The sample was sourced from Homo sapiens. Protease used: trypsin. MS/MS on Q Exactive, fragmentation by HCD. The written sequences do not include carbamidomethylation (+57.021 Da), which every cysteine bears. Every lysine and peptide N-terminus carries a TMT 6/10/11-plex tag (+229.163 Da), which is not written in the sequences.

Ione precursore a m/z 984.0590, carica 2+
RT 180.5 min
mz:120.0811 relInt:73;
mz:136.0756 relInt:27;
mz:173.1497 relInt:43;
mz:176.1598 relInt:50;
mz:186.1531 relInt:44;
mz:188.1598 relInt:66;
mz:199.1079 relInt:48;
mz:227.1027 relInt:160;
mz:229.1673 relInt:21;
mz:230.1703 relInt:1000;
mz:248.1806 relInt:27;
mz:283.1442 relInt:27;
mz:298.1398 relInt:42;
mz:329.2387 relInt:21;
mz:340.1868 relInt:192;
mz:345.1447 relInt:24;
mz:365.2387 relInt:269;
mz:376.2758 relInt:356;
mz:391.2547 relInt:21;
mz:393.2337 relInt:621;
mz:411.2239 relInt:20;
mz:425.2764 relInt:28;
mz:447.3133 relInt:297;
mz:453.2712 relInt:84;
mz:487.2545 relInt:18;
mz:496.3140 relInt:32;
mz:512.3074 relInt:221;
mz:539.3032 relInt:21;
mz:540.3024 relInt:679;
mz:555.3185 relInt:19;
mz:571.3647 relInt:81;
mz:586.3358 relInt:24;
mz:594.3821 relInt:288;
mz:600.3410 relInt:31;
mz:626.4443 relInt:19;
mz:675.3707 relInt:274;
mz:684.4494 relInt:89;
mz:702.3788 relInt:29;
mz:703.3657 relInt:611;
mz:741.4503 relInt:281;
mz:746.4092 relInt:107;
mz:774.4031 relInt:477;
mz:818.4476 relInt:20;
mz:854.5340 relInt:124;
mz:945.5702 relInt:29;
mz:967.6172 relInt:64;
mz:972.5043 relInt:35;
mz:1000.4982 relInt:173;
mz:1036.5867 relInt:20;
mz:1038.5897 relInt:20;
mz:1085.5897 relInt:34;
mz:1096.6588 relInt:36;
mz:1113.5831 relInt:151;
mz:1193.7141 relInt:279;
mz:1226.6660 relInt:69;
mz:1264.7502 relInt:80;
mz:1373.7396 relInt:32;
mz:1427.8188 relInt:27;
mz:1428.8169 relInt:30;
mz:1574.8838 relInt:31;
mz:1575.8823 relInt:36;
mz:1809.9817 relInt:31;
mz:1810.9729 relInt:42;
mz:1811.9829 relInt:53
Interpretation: YFYAPELLFFAK, probability 99%
Elemental formula: C95[13C]8H145N15[15N]2O21
Share of listed intensity explained: 89%
Bonds covered: 11 of 11
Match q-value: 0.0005
Protein: Albumin (ALB, P02768)
Protein's organism: Homo sapiens
Residues whose order the peaks leave open: none
Interpreted peaks: 230.1703 -> cleaved tag | 540.3024 -> b(2)+ | 393.2337 -> b(1)+ | 703.3657 -> b(3)+ | 774.4031 -> b(4)+ | 376.2758 -> y(1)+ | 447.3133 -> y(2)+ | 594.3821 -> y(3)+ | 741.4503 -> y(4)+ | 1193.7141 -> y(8)+ | 675.3707 -> a(3)+ | 365.2387 -> a(1)+ | 512.3074 -> a(2)+ | 340.1868 -> internal-PEL | 1000.4982 -> b(6)+ | 227.1027 -> internal-PE | 1113.5831 -> b(7)+ | 854.5340 -> y(5)+ | 746.4092 -> a(4)+ | 453.2712 -> internal-PELL | 1264.7502 -> y(9)+ | 120.0811 -> Imm-F | 1226.6660 -> b(8)+ | 967.6172 -> y(6)+ | 199.1079 -> internal-PE-CO | 298.1398 -> internal-APE | 1575.8823 -> y(11)+ M+1 | 1096.6588 -> y(7)+ | 972.5043 -> a(6)+ | 1085.5897 -> a(7)+ | 1373.7396 -> b(9)+ | 600.3410 -> internal-PELLF | 1574.8838 -> y(11)+ | 1428.8169 -> y(10)+ M+1 | 1427.8188 -> y(10)+ | 136.0756 -> Imm-Y | 411.2239 -> internal-APEL